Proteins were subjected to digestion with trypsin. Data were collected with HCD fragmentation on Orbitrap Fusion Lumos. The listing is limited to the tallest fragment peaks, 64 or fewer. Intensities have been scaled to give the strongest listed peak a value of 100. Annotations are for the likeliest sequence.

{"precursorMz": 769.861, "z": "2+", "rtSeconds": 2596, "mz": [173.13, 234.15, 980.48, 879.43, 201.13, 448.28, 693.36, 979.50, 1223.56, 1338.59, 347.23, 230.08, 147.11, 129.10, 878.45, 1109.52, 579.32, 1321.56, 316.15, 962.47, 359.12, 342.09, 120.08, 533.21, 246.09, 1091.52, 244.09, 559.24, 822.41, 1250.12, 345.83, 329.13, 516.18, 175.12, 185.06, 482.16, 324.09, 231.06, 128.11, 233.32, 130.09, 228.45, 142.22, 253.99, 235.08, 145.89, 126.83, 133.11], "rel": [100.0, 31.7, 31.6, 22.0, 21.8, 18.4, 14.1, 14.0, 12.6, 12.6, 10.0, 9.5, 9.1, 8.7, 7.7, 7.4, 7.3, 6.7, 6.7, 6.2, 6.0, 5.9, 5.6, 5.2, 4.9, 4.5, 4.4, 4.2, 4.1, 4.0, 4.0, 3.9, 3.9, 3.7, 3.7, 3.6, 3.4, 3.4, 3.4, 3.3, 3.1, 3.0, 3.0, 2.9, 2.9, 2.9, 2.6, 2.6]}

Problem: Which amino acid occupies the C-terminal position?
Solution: Lysine, written K.

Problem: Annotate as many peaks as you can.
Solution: 129.10 -> y1-H2O | 130.09 -> y1-NH3 | 147.11 -> y1 | 173.13 -> a2 | 201.13 -> b2 | 230.08 -> int DN | 234.15 -> y2 | 244.09 -> int NE | 246.09 -> int NM | 316.15 -> b3 | 347.23 -> y3 | 359.12 -> int DNE | 448.28 -> y4 | 559.24 -> b5 | 579.32 -> y5 | 693.36 -> y6 | 822.41 -> y7 | 879.43 -> y8 | 962.47 -> y9-H2O | 980.48 -> y9 | 1091.52 -> y10-H2O | 1109.52 -> y10 | 1223.56 -> y11 | 1321.56 -> y12-NH3 | 1338.59 -> y12

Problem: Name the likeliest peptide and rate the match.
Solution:
* SIDNETGQ(+0.98)NMTISK (good, 95%)

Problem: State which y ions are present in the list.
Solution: y1, y2, y3, y4, y5, y6, y7, y8, y9, y10, y11 and y12.